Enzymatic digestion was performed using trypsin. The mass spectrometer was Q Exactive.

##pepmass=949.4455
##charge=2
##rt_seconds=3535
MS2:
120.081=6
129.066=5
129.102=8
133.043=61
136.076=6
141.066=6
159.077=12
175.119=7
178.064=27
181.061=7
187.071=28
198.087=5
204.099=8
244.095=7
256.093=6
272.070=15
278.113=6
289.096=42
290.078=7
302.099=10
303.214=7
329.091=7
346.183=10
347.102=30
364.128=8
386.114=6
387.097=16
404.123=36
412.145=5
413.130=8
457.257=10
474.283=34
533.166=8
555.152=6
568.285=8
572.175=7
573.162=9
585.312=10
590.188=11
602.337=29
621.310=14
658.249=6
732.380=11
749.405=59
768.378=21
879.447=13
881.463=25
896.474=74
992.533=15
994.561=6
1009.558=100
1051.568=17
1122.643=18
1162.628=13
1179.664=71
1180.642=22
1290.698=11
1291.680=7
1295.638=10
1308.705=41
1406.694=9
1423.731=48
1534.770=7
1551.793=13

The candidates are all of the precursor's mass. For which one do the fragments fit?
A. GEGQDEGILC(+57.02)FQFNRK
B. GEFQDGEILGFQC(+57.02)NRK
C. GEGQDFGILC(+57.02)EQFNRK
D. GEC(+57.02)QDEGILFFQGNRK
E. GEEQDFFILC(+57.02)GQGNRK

Candidate D: GEC(+57.02)QDEGILFFQGNRK. Matching b and y ions: 3 for A, 2 for B, 3 for C, 14 for D and 4 for E.

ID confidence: 99%
Peaks accounted for: 1009.558 is y8, 896.474 is y7, 1179.664 is y10, 133.043 is immonium C(cam), 749.405 is y6, 1423.731 is y12, 289.096 is C(+57.02)Q internal, 1308.705 is y11, 404.123 is C(+57.02)QD internal, 474.283 is y4, 347.102 is b3, 602.337 is y5, 187.071 is b2, 1122.643 is y9, 272.070 is EC(+57.02)-H2O internal, 992.533 is y8-NH3, 1162.628 is y10-NH3, 879.447 is y7-NH3, 1551.793 is y13, 159.077 is a2, 732.380 is y6-NH3, 590.188 is b5, 1290.698 is y11-H2O, 585.312 is y5-NH3, 302.099 is DEG internal, 573.162 is b5-NH3, 1406.694 is y12-NH3, 129.102 is y1-H2O, 533.166 is EC(+57.02)QD internal, 1534.770 is y13-NH3, 329.091 is b3-H2O, 244.095 is QD internal, 572.175 is b5-H2O, 303.214 is y2, 290.078 is EC(+57.02) internal, 1291.680 is y11-NH3, 120.081 is immonium F